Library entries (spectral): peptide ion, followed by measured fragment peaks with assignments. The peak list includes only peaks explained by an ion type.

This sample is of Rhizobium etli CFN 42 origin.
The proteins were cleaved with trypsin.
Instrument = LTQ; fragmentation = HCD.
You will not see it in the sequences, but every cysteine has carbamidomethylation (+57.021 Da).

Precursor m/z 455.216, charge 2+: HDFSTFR
110.072	999 = imm. H
112.088	35 = imm. R-NH3
120.081	776 = imm. F
158.093	86 = y(1)-NH3
175.120	436 = y(1)
235.083	56 = b(2)-H2O
253.094	446 = b(2)
305.162	70 = y(2)-NH3
382.153	80 = b(3)-H2O
446.211	83 = parent-H2O 2+
510.269	111 = y(4)
570.233	38 = b(5)-H2O
639.330	50 = y(5)-H2O
657.338	587 = y(5)
754.352	47 = y(6)-H2O
772.365	820 = y(6)
P(correct): 99%